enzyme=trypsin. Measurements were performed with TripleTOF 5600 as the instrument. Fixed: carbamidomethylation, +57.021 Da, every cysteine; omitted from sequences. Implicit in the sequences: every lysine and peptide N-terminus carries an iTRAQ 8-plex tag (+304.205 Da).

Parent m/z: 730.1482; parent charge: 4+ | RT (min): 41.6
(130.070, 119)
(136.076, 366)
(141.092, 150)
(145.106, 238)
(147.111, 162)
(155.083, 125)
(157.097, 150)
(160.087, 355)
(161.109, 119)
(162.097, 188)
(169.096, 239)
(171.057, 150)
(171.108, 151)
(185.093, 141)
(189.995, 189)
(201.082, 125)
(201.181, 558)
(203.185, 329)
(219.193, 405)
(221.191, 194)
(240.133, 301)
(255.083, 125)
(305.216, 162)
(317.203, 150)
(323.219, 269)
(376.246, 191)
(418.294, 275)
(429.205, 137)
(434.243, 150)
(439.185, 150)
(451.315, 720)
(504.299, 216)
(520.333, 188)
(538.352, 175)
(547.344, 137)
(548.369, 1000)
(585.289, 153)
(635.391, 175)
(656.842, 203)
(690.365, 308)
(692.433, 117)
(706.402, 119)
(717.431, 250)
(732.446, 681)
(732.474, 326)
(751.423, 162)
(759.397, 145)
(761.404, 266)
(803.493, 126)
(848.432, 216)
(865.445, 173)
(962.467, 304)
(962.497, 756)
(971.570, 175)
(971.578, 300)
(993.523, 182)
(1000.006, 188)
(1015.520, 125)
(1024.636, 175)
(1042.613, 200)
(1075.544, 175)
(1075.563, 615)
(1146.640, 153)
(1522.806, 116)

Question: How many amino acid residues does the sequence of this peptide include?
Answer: Number of residues: 24.

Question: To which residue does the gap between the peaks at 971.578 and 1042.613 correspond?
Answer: Peak-to-peak difference 71.035; matches alanine (A), residue mass 71.037.

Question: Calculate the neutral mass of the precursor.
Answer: 2916.564 Da, obtained as 4 × (m/z − 1.00728).

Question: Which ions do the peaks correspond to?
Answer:
y1+ 451.315
y2+ 548.369
y3+ 635.391
y4+ 732.446
y5+ 803.493
y7+ 971.578
y8+ 1042.613
b1+ 376.246
b2+ 504.299
b4+ 690.365
b5+ 761.404
b6+ 848.432
b7+ 962.497
b8+ 1075.563
internal APA 240.133

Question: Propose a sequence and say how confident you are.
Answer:
#1 AQGEASNLATTVAEEVAPAAPSPK | confident, 99%

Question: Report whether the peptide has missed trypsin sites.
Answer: Missed sites: 0.

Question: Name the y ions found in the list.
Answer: y1, y2, y3, y4, y5, y7 and y8.

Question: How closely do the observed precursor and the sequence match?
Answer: The calculated m/z is 730.1486, so the error is -0.6 ppm.